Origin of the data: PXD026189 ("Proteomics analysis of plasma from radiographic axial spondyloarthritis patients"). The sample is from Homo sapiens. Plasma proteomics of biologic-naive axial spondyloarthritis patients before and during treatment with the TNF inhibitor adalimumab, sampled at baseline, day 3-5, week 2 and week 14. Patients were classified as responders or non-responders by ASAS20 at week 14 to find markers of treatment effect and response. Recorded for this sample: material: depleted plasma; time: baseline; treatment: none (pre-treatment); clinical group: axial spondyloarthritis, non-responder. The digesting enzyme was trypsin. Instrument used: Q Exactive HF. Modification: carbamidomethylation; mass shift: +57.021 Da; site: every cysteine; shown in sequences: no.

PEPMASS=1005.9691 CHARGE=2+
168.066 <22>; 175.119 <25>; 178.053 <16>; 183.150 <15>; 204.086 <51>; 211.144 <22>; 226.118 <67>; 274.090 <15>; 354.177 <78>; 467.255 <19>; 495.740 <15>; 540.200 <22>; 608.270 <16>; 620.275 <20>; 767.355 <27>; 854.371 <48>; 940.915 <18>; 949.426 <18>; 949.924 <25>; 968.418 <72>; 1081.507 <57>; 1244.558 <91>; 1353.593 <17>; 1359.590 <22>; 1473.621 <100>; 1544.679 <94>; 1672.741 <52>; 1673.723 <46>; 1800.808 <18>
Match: LPQQANDYLNSFNW[Oxidation]ER (confidence 0.70); none of these (confidence 0.30)
Peak identities:
y(1)	175.119
a(2)	183.150
b(2)	211.144
internal-PQ	226.118
internal-PQQ	354.177
b(4)	467.255
y(4)	620.275
b(7)	767.355
y(6)	854.371
y(15)-NH3++	940.915
y(15)++	949.426
y(15)++ isotope	949.924
y(7)	968.418
y(8)	1081.507
y(9)	1244.558
y(10)	1359.590
y(11)	1473.621
y(12)	1544.679
y(13)	1672.741
y(14)	1800.808